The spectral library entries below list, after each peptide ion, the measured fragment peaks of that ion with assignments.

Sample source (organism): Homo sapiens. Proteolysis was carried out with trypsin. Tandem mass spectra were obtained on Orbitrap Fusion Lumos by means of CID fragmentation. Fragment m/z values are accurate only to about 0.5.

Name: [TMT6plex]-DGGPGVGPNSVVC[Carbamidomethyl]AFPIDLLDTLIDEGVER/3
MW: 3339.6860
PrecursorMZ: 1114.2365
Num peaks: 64
460.21 32 y4
574.97 25
589.28 16 y5
633.39 37
667.95 17
703.59 53
704.34 91 y6
705.27 25 y6 13C
712.39 63 b6
713.38 47
714.41 18
748.99 68
817.41 86 y7
818.37 18 y7 13C
822.37 30 b15 2+
822.99 23
840.62 21 y15-H2O 2+
849.71 87 y15 2+
923.31 27 y16 2+
975.97 17 b18-H2O 2+
980.47 24 b9
985.15 17 b18 2+
994.57 33
1002.83 23
1031.52 25 y9
1038.86 61 y18 2+
1049.13 21
1088.57 50
1089.66 23
1097.74 41
1098.57 16
1099.46 25
1129.73 16
1146.53 52 y10
1147.58 26 y10 13C
1148.70 25
1156.19 30
1166.60 63 b11
1183.71 16
1192.60 21
1196.90 17
1206.51 66 b22 2+
1237.55 21
1254.05 100
1254.74 16
1259.71 15 y11
1262.80 21 b23 2+
1265.65 63 b12
1266.68 29 b12 13C
1270.88 24
1311.01 26
1315.37 31 y24 2+
1319.46 92 b24 2+
1320.23 31
1441.46 25 b26 2+
1470.62 16 y28 2+ or y13-NH3
1487.75 28 y13
1496.79 33 b14
1643.81 52 b15
1644.74 64 b15 13C
1645.68 26
1680.86 16 y15-NH3
1697.88 59 y15
1698.86 44 y15 13C
Conf.: confident, 99%

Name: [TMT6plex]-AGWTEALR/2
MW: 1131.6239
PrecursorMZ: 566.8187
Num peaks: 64
175.13 17 y1
230.19 26
254.11 2
271.06 3
273.23 8 a1
301.19 9 b1
324.18 6
342.18 4 y3-NH3
358.19 5 b2
359.22 54 y3
376.27 3
378.64 16
381.43 2
387.65 6
453.24 2
488.56 2
498.22 6
511.79 4
516.37 5 a3
524.63 3
528.08 5
529.25 4
534.80 2
544.56 50
545.63 14
558.02 47 p-H2O 2+
559.03 4
560.73 7
561.92 3
574.89 2
586.13 3
589.29 8 y5
601.53 3
617.63 2
623.88 2
627.29 5 b4-H2O
630.06 5
645.29 11 b4
702.30 6
730.38 3
744.34 3
746.46 13 a5
756.43 5 b5-H2O
774.37 100 b5
775.39 18 y6
791.44 5
801.37 2
817.36 2
819.60 2
832.52 39 y7
833.40 6 y7 13C
845.47 81 b6
903.48 31
915.21 3
930.61 6
939.33 2
958.51 59 b7
962.51 2
974.52 24
975.51 33
976.52 24
977.55 3
978.49 38
979.36 5
Conf.: confident, 99%

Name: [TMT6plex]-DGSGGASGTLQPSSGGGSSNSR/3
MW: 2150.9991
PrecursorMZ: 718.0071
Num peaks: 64
242.14 2
376.28 2 y3
400.59 3
437.28 2
442.30 3
446.28 2 y4-NH3
451.32 19
460.33 11 b9 2+
463.27 4 y4
487.43 5
488.12 5
489.37 2
493.89 2
496.90 53 y11 2+
498.75 2
507.90 65
516.23 2
516.87 19 b10 2+
550.30 3 y5
551.90 6 y12-H2O 2+
560.87 9 y12 2+
562.90 2
571.88 31 b11-H2O 2+
580.93 17 b11 2+
603.40 2
607.31 4 y6
617.40 4 y13 2+
629.32 2 b12 2+
664.24 8 y7
672.73 3
674.42 10 b6
675.60 2 b6 13C
690.87 3
696.40 2 y15 2+
700.21 6
706.25 17
707.35 2
735.91 2 b15-H2O 2+
761.37 6 b7
773.50 3 b16 2+
801.92 2
808.38 8 y9
818.43 5 b8
845.60 3 b18 2+
895.44 3 y10
901.46 15 b9-H2O
902.45 2 b9-H2O 13C
919.48 18 b9
920.49 3 b9 13C
937.06 2
946.12 2 b20 2+
956.47 2
974.47 7 y11-H2O
975.44 3
989.66 2
992.48 100 y11
993.50 18 y11 13C
1032.56 12 b10
1033.58 2 b10 13C
1120.58 16 y12
1121.56 4 y12 13C
1142.59 3 b11-H2O
1160.62 37 b11
1161.64 7 b11 13C
Conf.: confident, 99%

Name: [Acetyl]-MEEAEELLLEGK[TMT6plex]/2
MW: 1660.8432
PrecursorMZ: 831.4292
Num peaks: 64
313.31 8
375.18 9
376.22 24 y1
433.34 96 y2
446.18 18
484.16 8
500.19 9
544.29 9 y3-H2O
562.33 72 y3
574.27 18
613.20 14
632.35 8 b5
640.37 9
648.53 8
657.42 8 y4-H2O
675.43 53 y4
687.41 15
695.64 17
696.27 8
700.43 9
761.28 20 b6
769.15 8
774.88 9
778.02 8
781.59 12
786.80 8
788.49 30 y5
809.95 12
810.72 16
813.44 18
814.37 10
816.10 11
819.62 15
822.41 12 p-H2O 2+
863.48 10
866.55 9
874.34 58 b7
890.20 7
899.48 10
911.63 8
926.11 10
939.74 9
941.75 11
949.49 9
951.45 10
975.49 26
976.73 25
979.78 8
986.87 11
987.50 100 b8
988.68 21 b8 13C
1012.84 11
1049.55 34
1059.63 7
1075.20 7
1088.50 21
1100.48 97 b9
1101.46 17 b9 13C
1102.55 8
1162.77 12
1167.42 8
1229.61 86 b10
1286.58 22 b11
1287.64 14 b11 13C
Conf.: confident, 99%

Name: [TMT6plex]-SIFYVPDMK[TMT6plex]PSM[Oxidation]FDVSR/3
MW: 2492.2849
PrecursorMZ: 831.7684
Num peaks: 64
361.19 2 y3
376.25 2
449.21 2
540.28 2
612.27 1
689.17 3
690.12 9
691.24 2
701.47 1
706.84 2
713.22 2
717.26 2
722.12 12 y10 2+
728.19 1
739.66 3
740.52 2
742.17 1
755.45 2
758.37 2
767.44 2
770.28 6
771.07 3
777.51 2
784.65 2
789.38 2
790.10 2
794.31 1
796.23 2
800.69 2
804.60 10
805.68 2
809.92 3
810.73 100
811.49 5
814.05 2
815.31 2
820.22 6
821.54 2
823.14 2
839.54 2 b5
840.41 2 b5 13C
842.39 2
872.43 2
878.46 2
888.40 2
890.49 2
895.47 2
931.72 2
954.51 4 y8
968.86 4
973.46 2
974.68 2
987.65 1
1033.07 2
1035.46 4
1051.60 6 b7
1052.62 5 b7 13C
1067.34 2
1068.58 1
1073.54 3
1089.51 1
1116.67 2
1136.85 3
1138.35 2
Conf.: probable, 95%